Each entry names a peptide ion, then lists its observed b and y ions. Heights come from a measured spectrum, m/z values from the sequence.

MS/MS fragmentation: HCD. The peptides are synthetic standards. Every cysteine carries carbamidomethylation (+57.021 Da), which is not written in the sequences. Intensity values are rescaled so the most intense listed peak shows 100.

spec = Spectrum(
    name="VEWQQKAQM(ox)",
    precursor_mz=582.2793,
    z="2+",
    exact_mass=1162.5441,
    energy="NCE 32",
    peak_list=[
    (166.053,100,"y1"),
    (229.118,99,"b2"),
    (294.112,22,"y2"),
    (365.149,15,"y3"),
    (375.184,7,"y6(2+)"),
    (415.198,18,"b3"),
    (435.727,1,"b7(2+)"),
    (468.224,31,"y7(2+)"),
    (493.244,77,"y4"),
    (499.756,1,"b8(2+)"),
    (543.256,9,"b4"),
    (621.302,97,"y5"),
    (671.315,7,"b5"),
    (749.361,57,"y6"),
    (799.410,3,"b6"),
    (870.447,15,"b7"),
    (935.440,61,"y7"),
    (998.505,11,"b8"),
    (1064.483,7,"y8")
]
)

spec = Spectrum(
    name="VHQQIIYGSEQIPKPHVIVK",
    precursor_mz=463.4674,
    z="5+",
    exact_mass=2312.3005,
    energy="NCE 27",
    peak_list=[
    (147.113,14,"y1"),
    (237.135,11,"b2"),
    (246.181,14,"y2"),
    (247.130,6,"b4(2+)"),
    (303.672,10,"b5(2+)"),
    (346.726,4,"y6(2+)"),
    (359.265,5,"y3"),
    (365.193,15,"b3"),
    (458.334,4,"y4"),
    (458.942,3,"y12(3+)"),
    (459.300,34,"y8(2+)"),
    (477.949,19,"y13(3+)"),
    (493.252,80,"b4"),
    (515.842,12,"y9(2+)"),
    (532.303,50,"y14(3+)"),
    (579.872,10,"y10(2+)"),
    (606.336,83,"b5"),
    (644.393,10,"y11(2+)"),
    (687.909,30,"y12(2+)"),
    (692.445,26,"y6"),
    (716.420,100,"y13(2+)"),
    (719.420,16,"b6"),
    (797.951,18,"y14(2+)"),
    (917.593,35,"y8")
]
)

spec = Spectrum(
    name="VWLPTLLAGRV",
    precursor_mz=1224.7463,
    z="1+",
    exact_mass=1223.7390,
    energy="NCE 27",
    peak_list=[
    (286.155,5,"b2"),
    (331.209,3,"y3"),
    (399.239,4,"b3"),
    (402.246,3,"y4"),
    (515.330,2,"y5"),
    (597.340,3,"b5"),
    (628.414,2,"y6"),
    (710.424,11,"b6"),
    (823.508,6,"b7"),
    (826.515,7,"y8"),
    (894.545,6,"b8"),
    (939.599,2,"y9"),
    (1107.667,18,"b10"),
    (1125.678,100,"y10")
]
)

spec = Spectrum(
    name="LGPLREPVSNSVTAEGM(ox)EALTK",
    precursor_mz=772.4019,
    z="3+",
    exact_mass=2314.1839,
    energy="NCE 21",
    peak_list=[
    (147.113,8,"y1"),
    (171.113,2,"b2"),
    (248.160,19,"y2"),
    (361.245,10,"y3"),
    (431.761,4,"b8(2+)"),
    (432.282,7,"y4"),
    (447.715,2,"y8(2+)"),
    (475.277,2,"b9(2+)"),
    (483.234,10,"y9(2+)"),
    (532.298,9,"b10(2+)"),
    (533.758,39,"y10(2+)"),
    (537.351,3,"b5"),
    (561.324,5,"y5"),
    (575.814,50,"b11(2+)"),
    (583.292,6,"y11(2+)"),
    (625.349,42,"b12(2+)"),
    (626.808,3,"y12(2+)"),
    (675.872,43,"b13(2+)"),
    (683.830,4,"y13(2+)"),
    (708.360,6,"y6"),
    (711.391,18,"b14(2+)"),
    (727.346,5,"y14(2+)"),
    (765.381,64,"y7"),
    (775.912,33,"b15(2+)"),
    (804.423,6,"b16(2+)"),
    (825.406,3,"y16(2+)"),
    (862.515,15,"b8"),
    (894.424,49,"y8"),
    (942.462,5,"b18(2+)"),
    (949.547,5,"b9"),
    (965.461,43,"y9"),
    (977.981,10,"b19(2+)"),
    (1034.523,9,"b20(2+)"),
    (1063.589,5,"b10"),
    (1066.509,100,"y10"),
    (1085.046,5,"b21(2+)"),
    (1150.621,7,"b11"),
    (1165.577,6,"y11"),
    (1249.690,13,"b12"),
    (1252.609,3,"y12"),
    (1350.738,3,"b13")
]
)